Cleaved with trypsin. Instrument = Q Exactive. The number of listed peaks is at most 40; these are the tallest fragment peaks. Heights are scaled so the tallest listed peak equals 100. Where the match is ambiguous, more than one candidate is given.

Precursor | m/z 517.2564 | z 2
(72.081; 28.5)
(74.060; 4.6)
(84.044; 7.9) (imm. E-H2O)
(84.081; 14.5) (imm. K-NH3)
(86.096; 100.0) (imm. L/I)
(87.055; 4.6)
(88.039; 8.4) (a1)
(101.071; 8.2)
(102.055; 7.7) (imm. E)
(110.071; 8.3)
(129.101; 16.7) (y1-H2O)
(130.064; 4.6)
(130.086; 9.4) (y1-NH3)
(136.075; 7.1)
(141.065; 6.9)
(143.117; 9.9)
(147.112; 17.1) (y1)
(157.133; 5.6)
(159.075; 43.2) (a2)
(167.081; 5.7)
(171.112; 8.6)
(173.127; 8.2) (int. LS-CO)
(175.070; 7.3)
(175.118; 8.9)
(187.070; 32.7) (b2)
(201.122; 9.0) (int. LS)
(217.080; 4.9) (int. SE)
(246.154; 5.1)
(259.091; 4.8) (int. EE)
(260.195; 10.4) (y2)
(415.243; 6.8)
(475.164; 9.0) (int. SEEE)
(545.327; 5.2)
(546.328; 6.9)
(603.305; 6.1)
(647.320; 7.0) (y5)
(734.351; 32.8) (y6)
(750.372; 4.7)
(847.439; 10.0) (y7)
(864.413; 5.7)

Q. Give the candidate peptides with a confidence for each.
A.
#1 DALSEEEIK, 99%

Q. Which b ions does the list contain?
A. b2.

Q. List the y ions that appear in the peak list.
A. y1, y2, y5, y6 and y7.

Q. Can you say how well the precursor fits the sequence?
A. Using the theoretical m/z of 517.2560, one obtains an error of +0.7 ppm.

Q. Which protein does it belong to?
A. Structural maintenance of chromosomes protein (SMC1A, A0A671XB76), residues 991 to 999.